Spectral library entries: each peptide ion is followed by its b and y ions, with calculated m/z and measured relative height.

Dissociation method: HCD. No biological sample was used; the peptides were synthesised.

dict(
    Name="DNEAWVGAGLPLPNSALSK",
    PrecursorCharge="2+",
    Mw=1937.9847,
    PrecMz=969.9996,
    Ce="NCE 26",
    masses=[230.077, 234.145, 347.229, 359.120, 418.266, 430.157, 505.298, 616.236, 715.305, 716.394, 755.425, 772.326, 829.478, 843.363, 900.385, 926.531, 1013.469, 1039.615, 1096.636, 1167.673, 1223.605, 1224.695, 1323.763, 1509.842],
    heights=[0.060, 0.080, 0.050, 0.120, 0.030, 0.330, 0.020, 0.320, 0.240, 0.360, 0.030, 0.060, 0.020, 0.110, 0.130, 1.000, 0.180, 0.120, 0.360, 0.110, 0.020, 0.680, 0.290, 0.050],
    assignment=["b(2)", "y(2)", "y(3)", "b(3)", "y(4)", "b(4)", "y(5)", "b(5)", "b(6)", "y(7)", "y(15)^2+", "b(7)", "y(8)", "b(8)", "b(9)", "y(9)", "b(10)", "y(10)", "y(11)", "y(12)", "b(12)", "y(13)", "y(14)", "y(15)"]
)

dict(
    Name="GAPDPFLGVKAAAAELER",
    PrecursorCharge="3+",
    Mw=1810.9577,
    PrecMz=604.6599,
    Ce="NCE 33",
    masses=[129.066, 175.119, 417.246, 479.769, 546.288, 557.814, 614.356, 617.325, 687.891, 688.362, 736.417, 759.400, 793.930, 830.437, 842.457, 958.532, 1057.600, 1114.621, 1227.706],
    heights=[0.050, 0.060, 0.050, 0.050, 0.050, 0.080, 0.150, 0.090, 0.100, 0.150, 1.000, 0.120, 0.170, 0.170, 0.170, 0.090, 0.020, 0.060, 0.020],
    assignment=["b(2)", "y(1)", "y(3)", "y(9)^2+", "y(4)", "y(11)^2+", "y(12)^2+", "y(5)", "y(13)^2+", "y(6)", "y(14)^2+", "y(7)", "y(15)^2+", "y(8)", "y(16)^2+", "y(9)", "y(10)", "y(11)", "y(12)"]
)

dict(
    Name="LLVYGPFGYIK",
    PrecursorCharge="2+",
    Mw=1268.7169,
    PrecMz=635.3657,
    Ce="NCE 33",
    masses=[147.113, 227.175, 260.197, 326.244, 362.705, 423.260, 472.747, 480.282, 627.350, 724.403, 781.424, 944.488, 1010.535, 1043.556, 1156.640],
    heights=[0.130, 1.000, 0.060, 0.160, 0.040, 0.030, 0.030, 0.100, 0.030, 0.220, 0.580, 0.710, 0.020, 0.470, 0.050],
    assignment=["y(1)", "b(2)", "y(2)", "b(3)", "y(6)^2+", "y(3)", "y(8)^2+", "y(4)", "y(5)", "y(6)", "y(7)", "y(8)", "b(9)", "y(9)", "y(10)"]
)

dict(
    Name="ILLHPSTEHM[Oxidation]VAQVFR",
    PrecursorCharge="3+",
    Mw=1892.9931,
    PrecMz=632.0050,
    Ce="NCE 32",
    masses=[175.119, 227.175, 322.187, 421.256, 477.318, 502.261, 514.780, 549.314, 588.298, 617.306, 620.352, 660.822, 673.350, 709.348, 719.420, 737.380, 777.878, 834.420, 866.455, 890.962, 891.493, 1003.514, 1417.689],
    heights=[0.226, 0.484, 0.065, 0.048, 0.194, 0.113, 0.177, 0.145, 0.145, 0.081, 0.403, 0.048, 0.032, 1.000, 0.355, 0.161, 0.145, 0.097, 0.129, 0.032, 0.210, 0.065, 0.065],
    assignment=["y(1)", "b(2)", "y(2)", "y(3)", "b(4)", "y(8)^2+", "b(9)^2+", "y(4)", "b(10)^2+", "y(10)^2+", "y(5)", "y(11)^2+", "b(12)^2+", "y(12)^2+", "y(6)", "b(13)^2+", "y(13)^2+", "y(14)^2+", "y(7)", "y(15)^2+", "b(8)", "y(8)", "y(12)"]
)

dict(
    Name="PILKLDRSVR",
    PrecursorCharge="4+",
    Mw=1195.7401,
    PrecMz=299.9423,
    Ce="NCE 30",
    masses=[175.119, 211.144, 259.164, 274.187, 316.677, 324.228, 361.219, 373.219, 437.267, 493.809],
    heights=[0.240, 0.440, 0.420, 0.030, 0.630, 0.070, 0.120, 0.840, 1.000, 0.830],
    assignment=["y(1)", "b(2)", "y(4)^2+", "y(2)", "y(5)^2+", "b(3)", "y(3)", "y(6)^2+", "y(7)^2+", "y(8)^2+"]
)

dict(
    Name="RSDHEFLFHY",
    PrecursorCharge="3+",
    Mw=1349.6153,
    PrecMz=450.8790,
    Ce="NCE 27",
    masses=[182.081, 248.617, 290.150, 313.138, 319.140, 359.167, 363.684, 386.672, 428.205, 443.214, 466.208, 496.226, 496.735, 516.749, 579.293, 585.278, 625.269, 726.361, 772.337, 855.404, 885.421, 1032.490],
    heights=[0.288, 0.753, 0.041, 0.973, 0.575, 0.658, 0.041, 0.822, 0.014, 1.000, 0.370, 0.808, 0.068, 0.260, 0.260, 0.110, 0.233, 0.507, 0.137, 0.192, 0.219, 0.260],
    assignment=["y(1)", "b(4)^2+", "y(4)^2+", "b(5)^2+", "y(2)", "b(3)", "y(5)^2+", "b(6)^2+", "y(6)^2+", "b(7)^2+", "y(3)", "b(4)", "y(7)^2+", "b(8)^2+", "y(4)", "b(9)^2+", "b(5)", "y(5)", "b(6)", "y(6)", "b(7)", "b(8)"]
)

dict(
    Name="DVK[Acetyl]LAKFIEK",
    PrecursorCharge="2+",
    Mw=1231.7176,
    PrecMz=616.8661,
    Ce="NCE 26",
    masses=[147.113, 215.103, 276.155, 385.208, 389.239, 498.292, 509.818, 536.308, 559.353, 569.329, 664.403, 697.424, 735.440, 844.493, 848.524, 957.577, 1018.630, 1086.619],
    heights=[0.240, 0.140, 0.230, 0.610, 0.080, 0.140, 1.000, 0.130, 0.390, 0.120, 0.160, 0.020, 0.500, 0.160, 0.640, 0.240, 0.340, 0.240],
    assignment=["y(1)", "b(2)", "y(2)", "b(3)", "y(3)", "b(4)", "y(8)^2+", "y(4)", "y(9)^2+", "b(5)", "y(5)", "b(6)", "y(6)", "b(7)", "y(7)", "b(8)", "y(8)", "b(9)"]
)

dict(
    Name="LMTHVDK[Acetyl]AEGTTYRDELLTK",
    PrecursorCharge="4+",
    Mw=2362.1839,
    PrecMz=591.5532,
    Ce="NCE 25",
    masses=[147.113, 245.132, 248.160, 434.223, 469.742, 499.591, 519.285, 534.263, 556.293, 569.809, 582.307, 594.635, 603.371, 620.333, 648.843, 673.344, 697.334, 707.027, 713.365, 748.883, 750.707, 833.936, 867.439, 891.449, 938.476, 940.984, 945.439],
    heights=[0.030, 0.060, 0.030, 0.190, 0.070, 0.020, 0.040, 0.060, 0.040, 0.050, 0.110, 0.020, 0.010, 0.070, 0.560, 0.100, 0.040, 1.000, 0.560, 0.350, 0.630, 0.040, 0.100, 0.060, 0.080, 0.100, 0.010],
    assignment=["y(1)", "b(2)", "y(2)", "b(7)^2+", "b(8)^2+", "y(13)^3+", "y(8)^2+", "b(9)^2+", "y(14)^3+", "y(9)^2+", "b(5)", "y(15)^3+", "y(5)", "y(10)^2+", "y(11)^2+", "y(17)^3+", "b(6)", "y(18)^3+", "y(12)^2+", "y(13)^2+", "y(19)^3+", "y(14)^2+", "b(7)", "y(15)^2+", "b(8)", "y(16)^2+", "b(16)^2+"]
)

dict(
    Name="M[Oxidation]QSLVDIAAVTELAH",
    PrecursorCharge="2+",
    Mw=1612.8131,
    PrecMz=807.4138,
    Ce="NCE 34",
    masses=[156.077, 227.114, 276.101, 340.198, 363.133, 469.241, 476.217, 570.288, 575.286, 669.357, 690.313, 740.394, 803.397, 811.431, 874.434, 924.515, 945.471, 1039.542, 1138.610, 1251.694, 1338.726],
    heights=[0.670, 0.390, 1.000, 0.240, 0.550, 0.140, 0.140, 0.340, 0.080, 0.140, 0.070, 0.180, 0.020, 0.240, 0.020, 0.110, 0.030, 0.270, 0.200, 0.060, 0.110],
    assignment=["y(1)", "y(2)", "b(2)", "y(3)", "b(3)", "y(4)", "b(4)", "y(5)", "b(5)", "y(6)", "b(6)", "y(7)", "b(7)", "y(8)", "b(8)", "y(9)", "b(9)", "y(10)", "y(11)", "y(12)", "y(13)"]
)

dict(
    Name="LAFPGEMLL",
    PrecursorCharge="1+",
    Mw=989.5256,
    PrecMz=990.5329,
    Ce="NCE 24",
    masses=[615.314, 659.343, 746.354, 806.412, 859.438],
    heights=[0.100, 1.000, 0.250, 0.360, 0.330],
    assignment=["b(6)", "y(6)", "b(7)", "y(7)", "b(8)"]
)

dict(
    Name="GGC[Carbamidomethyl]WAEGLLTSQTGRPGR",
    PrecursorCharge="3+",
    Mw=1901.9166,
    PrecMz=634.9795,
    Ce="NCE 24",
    masses=[115.050, 275.081, 329.193, 429.731, 461.160, 480.254, 532.197, 536.797, 593.339, 621.849, 661.240, 686.371, 721.889, 814.929, 831.345, 894.944],
    heights=[0.022, 0.344, 0.011, 0.022, 0.056, 0.078, 0.089, 0.133, 0.078, 0.567, 0.056, 0.656, 1.000, 0.711, 0.022, 0.022],
    assignment=["b(2)", "b(3)", "y(3)", "y(8)^2+", "b(4)", "y(9)^2+", "b(5)", "y(10)^2+", "y(11)^2+", "y(12)^2+", "b(6)", "y(13)^2+", "y(14)^2+", "y(15)^2+", "b(8)", "y(16)^2+"]
)

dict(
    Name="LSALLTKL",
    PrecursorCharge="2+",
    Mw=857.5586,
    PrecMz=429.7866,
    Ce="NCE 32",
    masses=[132.102, 201.123, 260.197, 272.160, 294.210, 361.245, 385.245, 474.329, 498.329, 587.413, 658.450, 727.471, 745.482],
    heights=[0.120, 0.530, 1.000, 0.740, 0.040, 0.950, 0.280, 0.670, 0.010, 0.370, 0.540, 0.150, 0.880],
    assignment=["y(1)", "b(2)", "y(2)", "b(3)", "y(5)^2+", "y(3)", "b(4)", "y(4)", "b(5)", "y(5)", "y(6)", "b(7)", "y(7)"]
)

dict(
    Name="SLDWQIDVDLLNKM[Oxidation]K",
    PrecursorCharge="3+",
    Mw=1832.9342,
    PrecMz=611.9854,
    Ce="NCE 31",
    masses=[147.113, 201.123, 316.150, 381.731, 422.243, 488.778, 502.230, 536.286, 546.292, 602.834, 630.288, 649.370, 666.863, 743.372, 759.903, 762.454, 817.416, 877.481, 976.550, 1091.577, 1204.661],
    heights=[0.180, 0.570, 0.270, 0.040, 0.050, 0.060, 0.030, 0.180, 0.110, 0.300, 0.080, 0.210, 0.360, 0.040, 0.400, 0.200, 1.000, 0.360, 0.190, 0.360, 0.270],
    assignment=["y(1)", "b(2)", "b(3)", "y(6)^2+", "y(3)", "y(8)^2+", "b(4)", "y(4)", "y(9)^2+", "y(10)^2+", "b(5)", "y(5)", "y(11)^2+", "b(6)", "y(12)^2+", "y(6)", "y(13)^2+", "y(7)", "y(8)", "y(9)", "y(10)"]
)